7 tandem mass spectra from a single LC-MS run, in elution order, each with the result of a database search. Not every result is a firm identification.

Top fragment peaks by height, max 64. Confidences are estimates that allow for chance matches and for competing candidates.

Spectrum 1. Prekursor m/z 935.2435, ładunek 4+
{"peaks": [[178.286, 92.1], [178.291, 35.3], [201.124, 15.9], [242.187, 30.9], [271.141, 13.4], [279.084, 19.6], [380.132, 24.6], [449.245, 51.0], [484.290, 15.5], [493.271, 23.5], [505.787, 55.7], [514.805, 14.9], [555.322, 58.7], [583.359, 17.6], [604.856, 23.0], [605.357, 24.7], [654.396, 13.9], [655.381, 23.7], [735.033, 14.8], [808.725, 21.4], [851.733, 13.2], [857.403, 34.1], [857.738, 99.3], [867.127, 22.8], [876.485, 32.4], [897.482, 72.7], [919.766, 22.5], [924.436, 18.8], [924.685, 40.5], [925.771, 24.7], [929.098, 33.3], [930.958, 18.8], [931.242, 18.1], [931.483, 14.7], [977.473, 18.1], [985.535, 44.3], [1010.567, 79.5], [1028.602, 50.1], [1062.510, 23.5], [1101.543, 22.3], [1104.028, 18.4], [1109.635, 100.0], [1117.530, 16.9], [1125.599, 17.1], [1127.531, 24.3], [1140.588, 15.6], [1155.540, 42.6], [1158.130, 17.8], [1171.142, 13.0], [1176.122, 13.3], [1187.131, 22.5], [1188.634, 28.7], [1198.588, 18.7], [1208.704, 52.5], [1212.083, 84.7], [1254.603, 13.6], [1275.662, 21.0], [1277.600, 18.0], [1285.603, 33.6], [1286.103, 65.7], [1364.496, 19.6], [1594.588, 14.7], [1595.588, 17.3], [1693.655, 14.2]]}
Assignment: GNVINLSLGFSHPVDHQLPAGIT(-h2o)AEC(cam)PTQTEIVLK, long shot; else GNVINLS(-h2o)LGFSHPVDHQLPAGITAEC(cam)PTQTEIVLK, long shot; else GNVINLSLGFS(-h2o)HPVDHQLPAGITAEC(cam)PTQTEIVLK, long shot; else GNVINLSLGFSHPVDHQLPAGITAE(-h2o)C(cam)PTQTEIVLK, long shot
Peak annotations (first sequence): y2-18 (242.187) | b3 (271.141) | y9^2 (514.805) | y9 (1028.602) | b22-17^2 (1125.599) | y10 (1188.634) | b25^2 (1275.662)

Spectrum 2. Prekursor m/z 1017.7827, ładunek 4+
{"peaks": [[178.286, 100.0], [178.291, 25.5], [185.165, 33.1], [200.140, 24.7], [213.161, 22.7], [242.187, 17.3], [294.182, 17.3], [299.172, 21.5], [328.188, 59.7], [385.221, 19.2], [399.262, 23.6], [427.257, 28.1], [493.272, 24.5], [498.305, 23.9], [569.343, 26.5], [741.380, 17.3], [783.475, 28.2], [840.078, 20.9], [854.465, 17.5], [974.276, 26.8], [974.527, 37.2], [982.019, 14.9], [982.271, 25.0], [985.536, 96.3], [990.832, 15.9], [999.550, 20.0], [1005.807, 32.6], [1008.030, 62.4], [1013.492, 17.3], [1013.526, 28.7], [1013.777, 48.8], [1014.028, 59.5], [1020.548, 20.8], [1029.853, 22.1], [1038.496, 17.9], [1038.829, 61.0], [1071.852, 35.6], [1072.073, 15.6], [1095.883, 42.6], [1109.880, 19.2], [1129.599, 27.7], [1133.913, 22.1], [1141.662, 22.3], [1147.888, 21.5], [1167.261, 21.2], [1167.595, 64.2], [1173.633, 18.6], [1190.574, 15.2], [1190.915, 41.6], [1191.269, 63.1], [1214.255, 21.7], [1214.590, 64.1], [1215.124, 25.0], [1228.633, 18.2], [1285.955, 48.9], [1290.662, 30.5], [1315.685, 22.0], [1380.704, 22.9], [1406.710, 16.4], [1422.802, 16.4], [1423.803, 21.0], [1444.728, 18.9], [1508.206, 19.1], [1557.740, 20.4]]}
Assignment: AKNALATIAQAQEESLGDNKPADDLLNLE(me)GVDRDLAFK, long shot; else AKNALATIAQAQEESLGDNKPAD(me)DLLNLEGVDRDLAFK, long shot; else AKNALATIAQAQEESLGDNKPADD(me)LLNLEGVDRDLAFK, long shot
Peak annotations (first sequence): b2 (200.140) | y2 (294.182) | NAL internal (299.172) | b4 (385.221) | LATI internal (399.262) | b5 (498.305) | b6 (569.343) | b8 (783.475) | y18^2 (1008.030) | precursor-17^4 (1013.526) | precursor-17^4+i (1013.777) | precursor-17^4+2i (1014.028) | y9 (1020.548) | y19^2 (1072.073) | y30^3 (1095.883) | y32^3 (1167.261) | y32^3+i (1167.595) | y22^2 (1215.124) | y34^3 (1228.633) | b28-17^2 (1444.728)

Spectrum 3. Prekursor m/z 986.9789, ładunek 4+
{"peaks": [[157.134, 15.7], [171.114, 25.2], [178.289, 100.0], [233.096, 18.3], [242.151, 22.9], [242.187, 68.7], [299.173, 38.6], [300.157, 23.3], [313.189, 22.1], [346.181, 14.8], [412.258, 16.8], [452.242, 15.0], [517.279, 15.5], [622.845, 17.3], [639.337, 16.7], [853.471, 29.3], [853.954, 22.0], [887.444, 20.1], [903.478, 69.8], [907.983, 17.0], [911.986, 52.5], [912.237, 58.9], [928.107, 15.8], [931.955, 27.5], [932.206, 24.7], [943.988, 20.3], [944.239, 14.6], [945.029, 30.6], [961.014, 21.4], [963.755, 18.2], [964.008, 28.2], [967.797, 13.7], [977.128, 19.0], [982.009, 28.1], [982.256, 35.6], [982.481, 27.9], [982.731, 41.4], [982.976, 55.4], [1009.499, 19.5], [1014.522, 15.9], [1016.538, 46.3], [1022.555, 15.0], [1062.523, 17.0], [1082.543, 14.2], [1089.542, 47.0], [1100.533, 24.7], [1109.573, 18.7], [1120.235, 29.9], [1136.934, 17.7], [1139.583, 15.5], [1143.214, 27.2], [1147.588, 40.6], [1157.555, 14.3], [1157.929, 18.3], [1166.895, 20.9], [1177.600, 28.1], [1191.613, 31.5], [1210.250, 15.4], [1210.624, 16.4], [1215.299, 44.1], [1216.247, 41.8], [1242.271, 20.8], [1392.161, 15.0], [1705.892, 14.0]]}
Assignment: GLQFAEDASPMAHPIRPDMVIEM(ox)NNFYTLTVYEK as its M+1 isotope, toss-up; else GLQFAEDASPMAHPIRPDM(ox)VIEMNNFYTLTVYEK as its M+1 isotope, long shot; else GLQFAEDASPM(ox)AHPIRPDMVIEMNNFYTLTVYEK as its M+1 isotope, long shot
Peak annotations (first sequence): b2 (171.114) | b3 (299.173) | b5 (517.279) | y5 (639.337) | y7 (853.471) | y15-17^2 (931.955) | precursor-17^4 (982.481) | precursor-17^4+i (982.731) | precursor-17^4+2i (982.976) | y8 (1016.538) | y29^3 (1143.214) | y30^3 (1166.895)

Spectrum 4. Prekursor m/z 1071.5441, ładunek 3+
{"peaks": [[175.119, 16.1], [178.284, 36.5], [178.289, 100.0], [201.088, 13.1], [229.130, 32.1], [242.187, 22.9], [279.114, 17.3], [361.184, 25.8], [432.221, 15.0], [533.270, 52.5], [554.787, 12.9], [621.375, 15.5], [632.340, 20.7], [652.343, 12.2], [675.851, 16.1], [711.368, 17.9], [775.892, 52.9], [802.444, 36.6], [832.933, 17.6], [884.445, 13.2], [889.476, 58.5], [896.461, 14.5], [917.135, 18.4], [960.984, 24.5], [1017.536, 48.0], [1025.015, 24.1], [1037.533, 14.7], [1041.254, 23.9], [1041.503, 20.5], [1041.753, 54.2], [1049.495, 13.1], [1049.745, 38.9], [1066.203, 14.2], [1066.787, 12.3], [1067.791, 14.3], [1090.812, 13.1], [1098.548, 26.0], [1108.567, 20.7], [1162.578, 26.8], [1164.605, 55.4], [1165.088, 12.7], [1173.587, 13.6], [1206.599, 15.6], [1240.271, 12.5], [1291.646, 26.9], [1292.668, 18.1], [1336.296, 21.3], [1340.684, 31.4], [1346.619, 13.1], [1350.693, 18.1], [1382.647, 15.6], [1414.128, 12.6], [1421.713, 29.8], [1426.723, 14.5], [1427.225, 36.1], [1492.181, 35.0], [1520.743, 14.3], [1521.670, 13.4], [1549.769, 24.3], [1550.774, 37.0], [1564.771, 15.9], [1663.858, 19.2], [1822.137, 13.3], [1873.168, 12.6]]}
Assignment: KHEIISEAEAE(me)VAEIQEQFQSGLVTAGER, likely; else KHEIISEAEAEVAE(me)IQEQFQSGLVTAGER, long shot
Peak annotations (first sequence): y1 (175.119) | EA internal (201.088) | y3 (361.184) | y4 (432.221) | y5 (533.270) | b10^2 (554.787) | b5 (621.375) | y6 (632.340) | b12^2 (675.851) | b13^2 (711.368) | b14^2 (775.892) | y8 (802.444) | y9 (889.476) | b16^2 (896.461) | b17^2 (960.984) | y10 (1017.536) | b18^2 (1025.015) | b9 (1037.533) | b19^2 (1098.548) | b10 (1108.567) | b20^2 (1162.578) | y11 (1164.605) | y12 (1292.668) | b24^2 (1340.684) | b12 (1350.693) | b26^2 (1426.723) | b26^2+i (1427.225) | y14 (1549.769) | b14 (1550.774) | b15 (1663.858)

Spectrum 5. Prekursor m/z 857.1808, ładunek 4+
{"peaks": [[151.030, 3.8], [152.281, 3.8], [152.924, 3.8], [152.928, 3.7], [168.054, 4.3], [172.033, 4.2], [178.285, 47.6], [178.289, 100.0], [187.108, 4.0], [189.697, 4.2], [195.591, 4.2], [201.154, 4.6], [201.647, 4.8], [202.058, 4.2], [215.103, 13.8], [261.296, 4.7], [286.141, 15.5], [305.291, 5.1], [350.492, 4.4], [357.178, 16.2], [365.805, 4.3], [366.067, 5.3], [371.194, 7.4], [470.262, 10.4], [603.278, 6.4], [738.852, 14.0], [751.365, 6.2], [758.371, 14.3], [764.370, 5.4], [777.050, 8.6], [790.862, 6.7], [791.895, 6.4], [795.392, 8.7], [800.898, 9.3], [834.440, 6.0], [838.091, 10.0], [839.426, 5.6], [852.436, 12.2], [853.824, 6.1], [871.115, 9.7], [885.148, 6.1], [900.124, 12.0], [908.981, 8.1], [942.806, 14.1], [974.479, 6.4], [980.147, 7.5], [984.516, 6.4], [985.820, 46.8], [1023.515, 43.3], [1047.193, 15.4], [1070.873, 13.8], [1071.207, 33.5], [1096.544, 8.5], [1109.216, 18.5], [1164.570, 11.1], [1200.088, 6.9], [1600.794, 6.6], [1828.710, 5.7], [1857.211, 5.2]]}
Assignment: unknown

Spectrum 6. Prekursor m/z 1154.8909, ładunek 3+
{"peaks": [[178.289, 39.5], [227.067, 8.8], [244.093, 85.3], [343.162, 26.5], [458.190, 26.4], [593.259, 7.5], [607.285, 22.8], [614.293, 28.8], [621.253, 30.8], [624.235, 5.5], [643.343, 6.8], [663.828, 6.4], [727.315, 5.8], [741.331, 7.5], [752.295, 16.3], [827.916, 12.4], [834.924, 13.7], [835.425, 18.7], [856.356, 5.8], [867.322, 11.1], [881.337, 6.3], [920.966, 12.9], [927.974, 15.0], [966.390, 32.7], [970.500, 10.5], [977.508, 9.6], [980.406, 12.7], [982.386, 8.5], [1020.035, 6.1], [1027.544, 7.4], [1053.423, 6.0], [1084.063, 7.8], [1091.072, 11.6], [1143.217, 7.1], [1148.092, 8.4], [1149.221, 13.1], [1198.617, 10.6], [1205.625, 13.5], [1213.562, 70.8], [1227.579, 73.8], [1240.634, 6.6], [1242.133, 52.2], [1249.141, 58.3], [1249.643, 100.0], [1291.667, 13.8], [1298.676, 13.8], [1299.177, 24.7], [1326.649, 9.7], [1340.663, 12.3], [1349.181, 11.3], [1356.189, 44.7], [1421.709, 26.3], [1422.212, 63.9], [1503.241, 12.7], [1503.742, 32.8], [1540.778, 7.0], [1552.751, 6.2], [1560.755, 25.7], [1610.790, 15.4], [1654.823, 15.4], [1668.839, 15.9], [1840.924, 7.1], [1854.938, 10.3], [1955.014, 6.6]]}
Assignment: not identified

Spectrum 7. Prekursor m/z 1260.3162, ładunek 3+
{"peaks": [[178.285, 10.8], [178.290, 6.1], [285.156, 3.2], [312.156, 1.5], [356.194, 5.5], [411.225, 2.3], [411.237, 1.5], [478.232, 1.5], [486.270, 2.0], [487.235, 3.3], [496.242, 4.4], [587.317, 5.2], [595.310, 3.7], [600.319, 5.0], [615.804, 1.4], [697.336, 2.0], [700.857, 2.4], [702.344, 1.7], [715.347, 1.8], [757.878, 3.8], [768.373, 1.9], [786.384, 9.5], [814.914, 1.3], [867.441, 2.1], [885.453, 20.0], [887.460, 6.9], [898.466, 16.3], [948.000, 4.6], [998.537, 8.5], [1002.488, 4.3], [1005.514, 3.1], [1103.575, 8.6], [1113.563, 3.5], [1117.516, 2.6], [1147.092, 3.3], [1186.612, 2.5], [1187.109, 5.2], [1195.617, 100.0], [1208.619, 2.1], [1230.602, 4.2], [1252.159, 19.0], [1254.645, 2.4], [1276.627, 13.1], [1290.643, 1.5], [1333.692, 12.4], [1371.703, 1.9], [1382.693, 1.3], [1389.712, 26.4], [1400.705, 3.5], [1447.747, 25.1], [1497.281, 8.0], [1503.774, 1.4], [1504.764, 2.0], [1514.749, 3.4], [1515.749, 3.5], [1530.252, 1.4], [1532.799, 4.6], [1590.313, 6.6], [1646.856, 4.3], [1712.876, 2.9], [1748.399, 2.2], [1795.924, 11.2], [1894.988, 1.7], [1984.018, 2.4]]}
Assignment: GVQAMLDAVIDYLPSPVDVPAINGILDDGKDTPAE(me)R, very likely
Peak annotations: b3 (285.156) | PVD internal (312.156) | b4 (356.194) | PVDV internal (411.225) | y4 (486.270) | b5 (487.235) | PSPVD internal (496.242) | y5 (587.317) | PSPVDV internal (595.310) | b6 (600.319) | y11^2 (615.804) | b7-18 (697.336) | y13^2 (700.857) | y6 (702.344) | b7 (715.347) | y14^2 (757.878) | b8-18 (768.373) | b8 (786.384) | b9-18 (867.441) | b9 (885.453) | y8 (887.460) | y17^2 (898.466) | y18^2 (948.000) | b10 (998.537) | y9 (1002.488) | y19^2 (1005.514) | y21^2 (1103.575) | b11 (1113.563) | y10 (1117.516) | y22^2 (1147.092) | y23-18^2 (1186.612) | y23-17^2 (1187.109) | y23^2 (1195.617) | y11 (1230.602) | y24^2 (1252.159) | precursor-17^3 (1254.645) | b12 (1276.627) | y25^2 (1333.692) | b13-18 (1371.703) | y13-18 (1382.693) | b13 (1389.712) | y13 (1400.705) | y27^2 (1447.747) | y28^2 (1497.281) | y14 (1514.749) | y14+i (1515.749) | y29^2 (1532.799) | y30^2 (1590.313) | y31^2 (1646.856) | y17 (1795.924) | y18 (1894.988) | b19 (1984.018)

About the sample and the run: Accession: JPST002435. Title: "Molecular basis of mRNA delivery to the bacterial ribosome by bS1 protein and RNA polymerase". Derived from Escherichia coli. The study examines how the 30S ribosomal subunit is recruited to mRNAs by ribosomal protein bS1 and RNA polymerase, combining cryo-EM, single-molecule fluorescence and whole-cell cross-linking mass spectrometry. These runs are peptide size-exclusion fractions of one cross-linked E. coli sample enriched by RNA polymerase (RpoB) pull-down, each injected once or twice. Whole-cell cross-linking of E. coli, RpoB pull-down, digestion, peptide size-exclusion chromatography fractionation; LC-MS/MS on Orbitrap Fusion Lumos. Conditions of this sample: fraction: peptide SEC fraction 5. The digest was prepared with trypsin. Precursors were fragmented using HCD; instrument: Orbitrap Fusion Lumos.